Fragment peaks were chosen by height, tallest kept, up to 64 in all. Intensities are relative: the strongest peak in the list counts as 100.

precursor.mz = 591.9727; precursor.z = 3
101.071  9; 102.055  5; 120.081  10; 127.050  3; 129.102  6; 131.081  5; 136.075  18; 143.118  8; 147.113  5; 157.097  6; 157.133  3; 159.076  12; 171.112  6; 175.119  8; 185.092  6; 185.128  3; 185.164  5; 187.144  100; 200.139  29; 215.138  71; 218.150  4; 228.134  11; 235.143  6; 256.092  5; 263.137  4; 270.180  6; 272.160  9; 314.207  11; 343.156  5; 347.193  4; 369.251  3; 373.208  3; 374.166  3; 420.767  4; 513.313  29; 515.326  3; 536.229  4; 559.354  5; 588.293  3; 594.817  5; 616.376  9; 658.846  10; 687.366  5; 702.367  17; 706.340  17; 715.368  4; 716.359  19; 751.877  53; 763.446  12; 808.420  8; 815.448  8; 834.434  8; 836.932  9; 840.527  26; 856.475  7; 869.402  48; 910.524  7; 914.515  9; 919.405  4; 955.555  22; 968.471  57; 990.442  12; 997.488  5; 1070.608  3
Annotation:
imm Q: 101.07
imm F: 120.08
a2: 131.08
b2: 159.08
y1: 175.12
b3: 272.16
y5: 513.31
y10++: 594.82
y11++: 658.85
b13-H2O++: 706.34
y12++: 716.36
y13++: 751.88
y14++: 808.42
y15++: 836.93
Peptide candidates:
- TGIADQAWFRDPALGR, probability 0.65
- TGLADQAWFRDPALGR, probability 0.35
These differ only by I and L, which have the same mass.
Likely interfering peptide: TLVYDPFEAK [z=2] - y1 147.11, b2 215.14, y2 218.15, b3 314.21, y3 347.19, y7 869.40, y8 968.47

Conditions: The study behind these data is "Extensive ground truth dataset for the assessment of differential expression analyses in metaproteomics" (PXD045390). Proteolytic enzyme: trypsin. Measured on Orbitrap Exploris 480 (HCD).